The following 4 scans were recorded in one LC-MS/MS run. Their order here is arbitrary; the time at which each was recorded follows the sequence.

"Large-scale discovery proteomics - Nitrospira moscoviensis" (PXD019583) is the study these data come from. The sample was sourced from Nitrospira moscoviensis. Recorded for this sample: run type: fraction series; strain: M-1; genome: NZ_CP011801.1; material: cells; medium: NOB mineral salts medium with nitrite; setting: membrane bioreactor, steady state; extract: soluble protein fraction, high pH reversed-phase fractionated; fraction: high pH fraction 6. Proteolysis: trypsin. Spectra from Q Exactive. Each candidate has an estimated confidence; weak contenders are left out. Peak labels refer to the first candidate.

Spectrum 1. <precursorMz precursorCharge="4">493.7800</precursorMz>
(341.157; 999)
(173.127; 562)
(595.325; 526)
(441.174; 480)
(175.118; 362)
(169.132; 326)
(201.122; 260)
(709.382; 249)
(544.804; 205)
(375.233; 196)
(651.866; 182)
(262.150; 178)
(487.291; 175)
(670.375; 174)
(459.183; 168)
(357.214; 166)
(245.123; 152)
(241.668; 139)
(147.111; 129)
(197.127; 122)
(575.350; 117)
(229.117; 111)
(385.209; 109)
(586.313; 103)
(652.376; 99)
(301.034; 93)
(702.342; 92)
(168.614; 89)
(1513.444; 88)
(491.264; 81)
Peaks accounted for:
ion	m/z
internal SL-CO	173.127
y1	175.118
internal SL	201.122
internal EV	229.117
y2-NH3	245.123
y2	262.150
b3	357.214
y3	375.233
y8++	487.291
b9-H2O++	491.264
y9++	544.804
y5	575.350
y10++	595.325
y11++	651.866
b6	670.375
y12++	709.382
Possible identities: {"VKEVVDLTDRIESLISR": "99%"}
RT: 85.0 min

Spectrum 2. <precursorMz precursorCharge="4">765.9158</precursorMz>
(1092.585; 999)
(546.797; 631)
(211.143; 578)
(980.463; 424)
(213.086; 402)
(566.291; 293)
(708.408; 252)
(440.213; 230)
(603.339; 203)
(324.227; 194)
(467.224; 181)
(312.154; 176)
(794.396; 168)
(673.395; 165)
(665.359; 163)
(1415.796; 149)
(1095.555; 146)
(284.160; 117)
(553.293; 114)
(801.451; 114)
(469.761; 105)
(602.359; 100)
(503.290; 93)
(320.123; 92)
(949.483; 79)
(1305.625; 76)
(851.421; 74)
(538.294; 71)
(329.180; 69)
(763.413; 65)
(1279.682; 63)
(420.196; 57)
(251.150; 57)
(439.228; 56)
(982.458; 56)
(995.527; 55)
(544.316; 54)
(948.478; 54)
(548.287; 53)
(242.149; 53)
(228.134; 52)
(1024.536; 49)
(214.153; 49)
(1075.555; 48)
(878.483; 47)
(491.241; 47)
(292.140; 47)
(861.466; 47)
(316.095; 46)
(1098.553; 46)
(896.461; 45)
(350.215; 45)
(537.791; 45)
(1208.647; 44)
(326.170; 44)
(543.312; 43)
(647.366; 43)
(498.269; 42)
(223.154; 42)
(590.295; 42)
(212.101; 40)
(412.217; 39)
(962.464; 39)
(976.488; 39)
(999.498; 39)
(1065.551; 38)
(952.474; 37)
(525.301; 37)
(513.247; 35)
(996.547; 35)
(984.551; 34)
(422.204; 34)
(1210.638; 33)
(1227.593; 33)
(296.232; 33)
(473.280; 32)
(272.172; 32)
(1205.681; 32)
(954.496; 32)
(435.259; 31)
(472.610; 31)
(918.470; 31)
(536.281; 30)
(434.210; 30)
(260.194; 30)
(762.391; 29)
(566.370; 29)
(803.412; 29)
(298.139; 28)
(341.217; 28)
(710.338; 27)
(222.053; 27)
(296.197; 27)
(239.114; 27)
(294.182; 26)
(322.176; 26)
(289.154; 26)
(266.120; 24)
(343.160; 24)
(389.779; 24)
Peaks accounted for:
ion	m/z
internal LP	211.143
internal PD	213.086
internal QL-CO	214.153
internal LH-CO	223.154
internal VQ	228.134
internal QL	242.149
internal LH	251.150
internal PGH	292.140
b3-H2O	312.154
internal LPL	324.227
internal LPD	326.170
internal AVGT	329.180
internal VQL	341.217
internal DVQ	343.160
internal LHV	350.215
internal PGHQ	420.196
a4	439.228
internal PDVQ	440.213
b4	467.224
y9++	469.761
y14+++	472.610
y10++	498.269
y5	503.290
y11-H2O++	537.791
a5	538.294
y11++	546.797
b5-H2O	548.287
internal PDVQL	553.293
b5	566.291
y6	602.359
y12++	603.339
b6	665.359
y7	673.395
y14++	708.408
b7	794.396
y8	801.451
b8	851.421
a9	952.474
b9-H2O	962.464
b9	980.463
y19++	984.551
y10	995.527
y11	1092.585
y12	1205.681
b24++	1279.682
b12	1305.625
y14	1415.796
Possible identities: {"TDLHVVEGELPDVQLPLIPGHQAVGTVAR": "99%"}
RT: 87.0 min

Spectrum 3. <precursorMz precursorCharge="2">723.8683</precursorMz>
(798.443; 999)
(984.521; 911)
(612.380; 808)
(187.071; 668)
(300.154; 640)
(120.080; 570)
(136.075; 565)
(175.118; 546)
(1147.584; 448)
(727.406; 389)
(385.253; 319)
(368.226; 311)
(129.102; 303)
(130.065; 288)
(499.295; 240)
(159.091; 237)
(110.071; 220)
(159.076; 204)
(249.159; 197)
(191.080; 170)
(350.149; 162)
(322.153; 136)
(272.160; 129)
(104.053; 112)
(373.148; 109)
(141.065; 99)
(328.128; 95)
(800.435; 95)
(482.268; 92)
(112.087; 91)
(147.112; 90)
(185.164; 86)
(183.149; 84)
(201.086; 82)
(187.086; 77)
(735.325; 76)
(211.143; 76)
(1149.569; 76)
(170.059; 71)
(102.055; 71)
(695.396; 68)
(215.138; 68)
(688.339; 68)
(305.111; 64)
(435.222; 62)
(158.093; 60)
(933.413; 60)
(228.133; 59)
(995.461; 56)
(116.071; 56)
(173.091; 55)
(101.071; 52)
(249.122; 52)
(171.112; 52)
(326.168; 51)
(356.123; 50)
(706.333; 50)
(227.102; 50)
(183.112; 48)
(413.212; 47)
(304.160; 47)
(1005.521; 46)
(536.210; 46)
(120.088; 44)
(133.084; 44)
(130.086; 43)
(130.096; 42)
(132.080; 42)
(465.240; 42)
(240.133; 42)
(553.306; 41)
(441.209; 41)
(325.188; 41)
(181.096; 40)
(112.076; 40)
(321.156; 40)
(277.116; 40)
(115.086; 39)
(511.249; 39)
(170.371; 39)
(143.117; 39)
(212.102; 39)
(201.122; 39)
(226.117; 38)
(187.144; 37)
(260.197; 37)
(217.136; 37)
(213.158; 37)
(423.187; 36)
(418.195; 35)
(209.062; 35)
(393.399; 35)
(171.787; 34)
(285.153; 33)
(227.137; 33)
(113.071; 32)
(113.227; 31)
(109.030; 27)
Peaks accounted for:
ion	m/z
imm. E	102.055
imm. R-NH3	112.087
imm. Y	136.075
y1-NH3	158.093
a2	159.076
imm. W	159.091
y1	175.118
internal PI-CO	183.149
b2	187.071
internal PI	211.143
internal NP	212.102
internal LN	228.133
a3	272.160
b3	300.154
internal YW-CO	322.153
internal LNP	325.188
internal YW	350.149
y3-NH3	368.226
internal WAD	373.148
y3	385.253
y4-NH3	482.268
y4	499.295
internal YWAD	536.210
y5	612.380
y6	727.406
y7	798.443
y8	984.521
y9	1147.584
Possible identities: {"GEIYWADLNPIR": "99%"}
RT: 82.4 min

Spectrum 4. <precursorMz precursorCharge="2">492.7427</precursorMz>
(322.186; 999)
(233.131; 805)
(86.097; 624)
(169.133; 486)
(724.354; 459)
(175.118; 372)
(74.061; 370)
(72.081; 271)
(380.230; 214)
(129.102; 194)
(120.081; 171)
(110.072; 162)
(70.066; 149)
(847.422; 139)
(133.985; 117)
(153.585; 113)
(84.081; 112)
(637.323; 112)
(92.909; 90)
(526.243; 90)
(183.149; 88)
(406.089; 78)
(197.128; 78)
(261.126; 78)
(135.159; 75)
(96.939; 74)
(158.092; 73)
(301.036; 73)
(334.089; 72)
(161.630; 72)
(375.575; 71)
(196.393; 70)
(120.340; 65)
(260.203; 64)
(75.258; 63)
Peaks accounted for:
ion	m/z
imm. V	72.081
imm. T	74.061
imm. L/I	86.097
imm. F	120.081
y1-NH3	158.092
y1	175.118
b2-CH4SO	197.128
a2	233.131
b2	261.126
y2	322.186
y5	637.323
y6	724.354
Possible identities: {"M(+15.99)ISTVDFR": "99%"}
RT: 36.1 min